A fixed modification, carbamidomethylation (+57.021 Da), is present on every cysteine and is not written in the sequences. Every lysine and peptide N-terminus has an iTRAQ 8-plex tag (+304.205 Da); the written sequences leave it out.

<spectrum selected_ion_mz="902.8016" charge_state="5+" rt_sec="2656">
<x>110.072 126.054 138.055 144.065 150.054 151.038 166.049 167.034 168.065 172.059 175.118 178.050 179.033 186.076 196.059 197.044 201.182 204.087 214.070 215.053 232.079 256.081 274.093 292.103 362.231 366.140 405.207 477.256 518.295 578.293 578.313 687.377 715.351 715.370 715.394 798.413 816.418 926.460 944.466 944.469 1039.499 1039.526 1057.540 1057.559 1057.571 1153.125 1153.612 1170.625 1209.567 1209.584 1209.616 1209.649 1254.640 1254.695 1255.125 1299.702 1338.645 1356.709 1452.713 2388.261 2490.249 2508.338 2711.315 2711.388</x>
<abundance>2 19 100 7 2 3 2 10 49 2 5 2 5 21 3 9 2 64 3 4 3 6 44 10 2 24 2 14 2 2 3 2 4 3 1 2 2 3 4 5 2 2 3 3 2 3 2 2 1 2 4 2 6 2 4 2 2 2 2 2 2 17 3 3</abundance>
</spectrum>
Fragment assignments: {"y1": 175.118, "y3": 405.207, "y4": 518.295, "b1": 362.231, "b2": 477.256, "b3": 578.313, "b4": 715.370, "b5": 816.418, "b6": 944.469, "b7": 1057.559, "b8": 1170.625, "b9": 1299.702, "b10": 1356.709, "b5-H2O": 798.413, "b6-H2O": 926.460, "b8-NH3": 1153.612, "b17-NH3++": 1057.540, "a4": 687.377, "HexNAc fragment": 138.055, "HexNAc fragment": 144.065, "HexNAc-2H2O": 168.065, "HexNAc-H2O": 186.076, "HexNAc": 204.087, "NeuAc-H2O": 274.093, "NeuAc": 292.103, "HexHexNAc": 366.140, "Y0++": 1153.125, "Y1++": 1254.640, "Y1": 2508.338, "Y2": 2711.388, "immonium H": 110.072}
Possible identities:
1. GDTHTQILEGLGFN(HexNAc4Hex5NeuAc2)LTER (fairly high)
Elemental formula: C177[13C]7H297N34[15N]O94
Calculated monoisotopic mass: 4508.9741 Da
Mass error: -0.6 ppm
Matched intensity: 77%
Protein: Serpin domain-containing protein (SERPINA4, A0ABI7Y024)
Location: 161-178
Precursor neutral mass: 4508.972 Da

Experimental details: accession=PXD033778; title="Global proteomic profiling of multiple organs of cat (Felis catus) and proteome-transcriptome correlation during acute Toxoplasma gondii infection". Material from Felis catus was analysed. Sample conditions: time: 7 days post-infection. Enzyme used for proteolysis: trypsin. Data acquired on TripleTOF 5600.